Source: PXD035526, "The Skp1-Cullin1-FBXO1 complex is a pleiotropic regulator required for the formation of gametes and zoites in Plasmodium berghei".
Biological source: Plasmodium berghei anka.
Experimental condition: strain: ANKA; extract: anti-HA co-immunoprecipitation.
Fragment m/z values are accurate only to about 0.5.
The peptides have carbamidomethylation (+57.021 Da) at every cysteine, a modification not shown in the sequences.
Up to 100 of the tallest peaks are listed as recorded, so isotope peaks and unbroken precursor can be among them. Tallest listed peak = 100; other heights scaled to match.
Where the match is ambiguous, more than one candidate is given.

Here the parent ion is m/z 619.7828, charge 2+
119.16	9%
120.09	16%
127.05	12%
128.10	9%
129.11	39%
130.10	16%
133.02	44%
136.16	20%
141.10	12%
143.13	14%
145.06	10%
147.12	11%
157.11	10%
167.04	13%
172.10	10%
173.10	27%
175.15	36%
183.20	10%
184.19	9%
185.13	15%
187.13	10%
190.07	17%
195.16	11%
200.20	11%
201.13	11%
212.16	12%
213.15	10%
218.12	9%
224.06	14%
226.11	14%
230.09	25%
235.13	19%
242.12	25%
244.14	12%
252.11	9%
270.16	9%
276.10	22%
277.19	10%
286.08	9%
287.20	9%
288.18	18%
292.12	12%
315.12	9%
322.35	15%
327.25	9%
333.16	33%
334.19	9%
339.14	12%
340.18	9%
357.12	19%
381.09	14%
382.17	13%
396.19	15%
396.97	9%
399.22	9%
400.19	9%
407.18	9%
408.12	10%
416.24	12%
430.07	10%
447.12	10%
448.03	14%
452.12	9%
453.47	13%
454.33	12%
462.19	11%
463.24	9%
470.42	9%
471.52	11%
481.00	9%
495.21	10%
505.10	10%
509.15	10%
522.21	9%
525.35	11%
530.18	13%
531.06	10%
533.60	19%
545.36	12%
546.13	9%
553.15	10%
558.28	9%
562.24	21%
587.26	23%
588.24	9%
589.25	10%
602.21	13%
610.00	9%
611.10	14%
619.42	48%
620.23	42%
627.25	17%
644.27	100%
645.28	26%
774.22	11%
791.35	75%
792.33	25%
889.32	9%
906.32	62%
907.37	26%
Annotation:
y1 +R	175.15
y2 +L	288.18
y3 +K	416.24
y4 +N	530.18
y5 +G	587.26
y6 +G	644.27
y7 +F	791.35
y8 +D	906.32
b2 +DG	173.10
b3 +C	333.16
b4 +D	448.03
y2-18	270.16
b3-18	315.12
b4-18	430.07
a2	145.06
Imm-F	120.09
y5 M+1	588.24
y6 M+1	645.28
y7 M+1	792.33
y8 M+1	907.37
Putative IDs:
  DGCDFGGNKLR (0.99)
Chemical formula: C50H79N17O18S
Mass error: +0.1 ppm
Explained intensity: 34%
Backbone bonds with an ion: 9 of 10
Measured neutral mass: 1237.551 Da